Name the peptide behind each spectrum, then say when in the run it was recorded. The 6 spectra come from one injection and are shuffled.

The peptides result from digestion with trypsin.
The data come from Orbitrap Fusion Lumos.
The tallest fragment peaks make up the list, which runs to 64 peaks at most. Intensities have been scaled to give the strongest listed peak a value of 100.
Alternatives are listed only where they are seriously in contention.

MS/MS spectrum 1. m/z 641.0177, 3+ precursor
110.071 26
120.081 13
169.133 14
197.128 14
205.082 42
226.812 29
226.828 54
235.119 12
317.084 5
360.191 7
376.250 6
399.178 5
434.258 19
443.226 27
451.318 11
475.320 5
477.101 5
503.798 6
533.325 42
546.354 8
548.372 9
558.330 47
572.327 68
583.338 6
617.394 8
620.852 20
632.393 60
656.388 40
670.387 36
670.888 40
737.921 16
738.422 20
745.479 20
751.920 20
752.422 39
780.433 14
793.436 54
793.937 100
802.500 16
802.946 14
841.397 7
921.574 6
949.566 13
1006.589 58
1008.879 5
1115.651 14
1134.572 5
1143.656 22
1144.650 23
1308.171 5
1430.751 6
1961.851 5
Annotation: 205.082 y2 +AD; 434.258 b1 +[TMTpro]-E; 533.325 b2 +V; 632.393 b3 +V; 745.479 b4 +I; 802.500 b5 +G; 949.566 b6 +F; 1006.589 b7 +G; 1143.656 b8 +H; 572.327 b8^2; 620.852 b9^2 +P; 670.387 b10^2 +V; 751.920 b11^2 +Y; 793.436 b12-18^2; 921.574 a6; 1115.651 a8; 169.133 internal PV-28; 197.128 internal PV; 235.119 internal HP; 360.191 internal PVY; 399.178 internal GFGH; 110.071 imm(H); 120.081 imm(F); 670.888 b10^2 13C; 793.937 b12-18^2 13C
Possible sequences:
1) [TMTpro]-EVVIGFGHPVYTIAD (prob. 0.99)
Elution time: 82.2 minutes

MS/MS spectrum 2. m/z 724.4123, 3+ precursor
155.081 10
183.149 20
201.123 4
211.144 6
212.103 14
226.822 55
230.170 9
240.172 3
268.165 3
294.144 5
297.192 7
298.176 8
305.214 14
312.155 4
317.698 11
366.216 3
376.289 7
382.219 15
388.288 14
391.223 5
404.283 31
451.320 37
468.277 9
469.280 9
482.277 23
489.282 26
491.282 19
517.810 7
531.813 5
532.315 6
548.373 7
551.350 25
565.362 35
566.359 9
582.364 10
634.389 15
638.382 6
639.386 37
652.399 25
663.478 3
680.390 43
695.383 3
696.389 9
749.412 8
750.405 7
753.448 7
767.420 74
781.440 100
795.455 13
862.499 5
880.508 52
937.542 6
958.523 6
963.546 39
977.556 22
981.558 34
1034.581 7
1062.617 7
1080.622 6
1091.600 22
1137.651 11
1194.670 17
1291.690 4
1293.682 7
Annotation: 451.320 y1 +K[TMTpro]; 565.362 y2 +N; 680.390 y3 +N[Deamidated]; 767.420 y4 +S; 977.556 y6 +PL; 489.282 y6^2; 1034.581 y7 +G; 1091.600 y8 +G; 404.283 b1 +[TMTpro]-V; 551.350 b2 +F; 652.399 b3 +T; 781.440 b4 +E; 880.508 b5 +V; 981.558 b6 +T; 1080.622 b7 +V; 1137.651 b8 +G; 1194.670 b9 +G; 749.412 y4-18; 634.389 b3-18; 862.499 b5-18; 963.546 b6-18; 1062.617 b7-18; 376.289 a1; 753.448 a4; 155.081 internal GP; 183.149 internal PL-28; 201.123 internal VT; 211.144 internal PL; 212.103 internal GGP; 268.165 internal GPL; 298.176 internal PLS; 305.214 cleaved tag
Possible sequences:
1) [TMTpro]-VFTEVTVGGPLSN[Deamidated]NK[TMTpro] (prob. 0.98)
Elution time: 79.5 minutes

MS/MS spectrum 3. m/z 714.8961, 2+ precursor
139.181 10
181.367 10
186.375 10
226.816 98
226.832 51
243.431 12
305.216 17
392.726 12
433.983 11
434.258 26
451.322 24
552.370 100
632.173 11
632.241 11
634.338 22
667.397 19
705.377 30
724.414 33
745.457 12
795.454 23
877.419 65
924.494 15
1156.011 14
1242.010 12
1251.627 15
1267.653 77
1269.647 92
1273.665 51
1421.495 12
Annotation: 451.322 y1 +K[TMTpro]; 552.370 y2 +T; 667.397 y3 +N[Deamidated]; 724.414 y4 +G; 795.454 y5 +A; 924.494 y6 +E; 434.258 b1 +[TMTpro]-E; 634.338 b3 +AE; 705.377 b4 +A; 877.419 b6 +GN[Deamidated]; 305.216 cleaved tag
Possible sequences:
1) [TMTpro]-EAEAGN[Deamidated]TK[TMTpro] (prob. 0.99)
Elution time: 32.9 minutes

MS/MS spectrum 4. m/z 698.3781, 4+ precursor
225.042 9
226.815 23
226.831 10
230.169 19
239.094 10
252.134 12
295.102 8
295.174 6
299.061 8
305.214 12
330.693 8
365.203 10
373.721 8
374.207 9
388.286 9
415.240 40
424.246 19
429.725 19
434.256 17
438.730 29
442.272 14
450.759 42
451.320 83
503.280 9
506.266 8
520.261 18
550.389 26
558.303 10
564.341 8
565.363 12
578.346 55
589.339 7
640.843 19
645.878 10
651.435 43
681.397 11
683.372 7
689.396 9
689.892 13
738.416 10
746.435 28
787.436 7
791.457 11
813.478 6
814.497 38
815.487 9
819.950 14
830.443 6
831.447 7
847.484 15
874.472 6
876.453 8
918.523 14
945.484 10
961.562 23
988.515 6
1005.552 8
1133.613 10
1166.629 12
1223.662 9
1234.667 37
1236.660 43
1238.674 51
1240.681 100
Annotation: 451.320 y1 +K[TMTpro]; 564.341 y4^2 +K[TMTpro]DE; 645.878 y5^2 +Y; 681.397 y6^2 +A; 738.416 y7^2 +N; 819.950 y8^2 +Y; 442.272 b1 +[TMTpro]-H; 589.339 b2 +F; 295.174 b2^2; 330.693 b3^2 +A; 374.207 b4^2 +S; 876.453 b5 +E; 438.730 b5^2; 520.261 b6^2 +Y; 365.203 b4-18^2; 429.725 b5-18^2; 305.214 cleaved tag
Possible sequences:
1) [TMTpro]-HFASEYIYNAYK[TMTpro]DEK[TMTpro] (prob. 0.99)
Elution time: 64.5 minutes

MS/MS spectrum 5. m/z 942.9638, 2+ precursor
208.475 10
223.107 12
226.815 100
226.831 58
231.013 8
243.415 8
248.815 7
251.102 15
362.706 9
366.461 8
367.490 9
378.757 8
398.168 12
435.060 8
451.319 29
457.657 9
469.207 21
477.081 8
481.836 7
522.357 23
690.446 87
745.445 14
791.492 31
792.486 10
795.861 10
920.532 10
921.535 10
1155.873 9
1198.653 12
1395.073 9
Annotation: 451.319 y1 +K[TMTpro]; 522.357 y2 +A; 690.446 y4 +PA; 791.492 y5 +T; 920.532 y6 +E; 1198.653 y8 +MF; 251.102 b2 +SY; 398.168 b3 +F; 469.207 b4 +A; 223.107 a2; 921.535 y6 13C
Possible sequences:
1) SYFAMSMFETPAAK[TMTpro] (prob. 0.99)
Elution time: 82.6 minutes

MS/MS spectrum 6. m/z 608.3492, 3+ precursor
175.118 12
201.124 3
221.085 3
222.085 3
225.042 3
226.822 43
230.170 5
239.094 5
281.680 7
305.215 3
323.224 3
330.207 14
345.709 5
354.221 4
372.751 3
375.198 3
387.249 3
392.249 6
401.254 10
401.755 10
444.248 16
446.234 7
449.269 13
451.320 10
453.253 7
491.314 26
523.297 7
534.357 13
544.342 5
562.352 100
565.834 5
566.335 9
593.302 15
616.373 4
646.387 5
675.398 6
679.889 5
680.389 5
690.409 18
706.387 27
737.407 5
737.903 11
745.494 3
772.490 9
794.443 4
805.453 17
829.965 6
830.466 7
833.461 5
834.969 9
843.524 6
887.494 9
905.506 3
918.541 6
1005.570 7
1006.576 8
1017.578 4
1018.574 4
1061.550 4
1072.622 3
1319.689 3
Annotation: 175.118 y1 +R; 375.198 y3 +AE; 446.234 y4 +A; 593.302 y5 +F; 706.387 y6 +L; 805.453 y7 +V; 918.541 y8 +L; 1005.570 y9 +S; 392.249 b1 +[TMTpro]-S; 491.314 b2 +V; 562.352 b3 +A; 690.409 b4 +Q; 905.506 b6 +QS; 1018.574 b7 +L; 544.342 b3-18; 887.494 b6-18; 534.357 a3; 201.124 internal SL; 305.215 cleaved tag
Possible sequences:
1) [TMTpro]-SVAQQSLVLFAAER (prob. 0.99)
Elution time: 79.2 minutes